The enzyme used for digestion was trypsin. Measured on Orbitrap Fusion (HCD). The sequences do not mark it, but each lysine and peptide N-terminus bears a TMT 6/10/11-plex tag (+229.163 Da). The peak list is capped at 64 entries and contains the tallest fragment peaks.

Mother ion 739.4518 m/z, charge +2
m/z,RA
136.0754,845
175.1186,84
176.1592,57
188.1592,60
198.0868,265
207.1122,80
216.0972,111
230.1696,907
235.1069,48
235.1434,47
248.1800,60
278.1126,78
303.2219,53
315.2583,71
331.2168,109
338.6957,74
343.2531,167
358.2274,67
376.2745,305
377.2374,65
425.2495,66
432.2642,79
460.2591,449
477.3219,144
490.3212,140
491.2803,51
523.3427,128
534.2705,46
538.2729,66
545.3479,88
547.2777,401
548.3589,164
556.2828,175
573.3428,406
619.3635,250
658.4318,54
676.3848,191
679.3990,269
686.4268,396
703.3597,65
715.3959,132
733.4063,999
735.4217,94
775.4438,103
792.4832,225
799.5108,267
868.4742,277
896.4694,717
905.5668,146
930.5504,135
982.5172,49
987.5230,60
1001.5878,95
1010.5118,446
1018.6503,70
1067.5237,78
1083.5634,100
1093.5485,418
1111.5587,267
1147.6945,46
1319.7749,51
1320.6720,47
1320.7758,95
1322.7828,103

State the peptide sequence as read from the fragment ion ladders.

With a charge of 2+, the precursor at m/z 739.4518 amounts to 1476.889 Da as a neutral molecule.

y ladder (C-terminus first), start = water + proton (19.018):
y1 376.2745: +357.2567 = K(+229.16)
y2 477.3219: +101.0474 = T
y3 548.3589: +71.0370 = A
y4 679.3990: +131.0401 = M
y5 792.4832: +113.0842 = L/I
y6 905.5668: +113.0836 = L/I
y7 1018.6503: +113.0835 = L/I
y8 1147.6945: +129.0442 = E
Delta (MH+ - last y): 330.20 = T with the terminal +229.16

b series, read from the N-terminus, starting from a proton (1.007):
b1 331.2168: +330.2095 = T with the terminal +229.16
b2 460.2591: +129.0423 = E
b3 573.3428: +113.0837 = L/I
b4 686.4268: +113.0840 = L/I
b5 799.5108: +113.0840 = L/I
b6 930.5504: +131.0396 = M
b7 1001.5878: +71.0374 = A
Last b -> MH+ - H2O (whole peptide): 458.30 = maybe K(+229.16) + T; order not shown

TEIIIMATK matches; calculated mass 1476.899 Da. These steps cannot tell L from I.

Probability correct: 0.99
Identified fragments: tag ion at 230.1696 | a1 at 303.2219 | b1 at 331.2168 | y1 at 376.2745 | a2 at 432.2642 | b2 at 460.2591 | y2 at 477.3219 | a3 at 545.3479 | y3 at 548.3589 | b3 at 573.3428 | a4 at 658.4318 | y4 at 679.3990 | b4 at 686.4268 | y5 at 792.4832 | b5 at 799.5108 | y6 at 905.5668 | b6 at 930.5504 | b7 at 1001.5878 | y7 at 1018.6503 | y8 at 1147.6945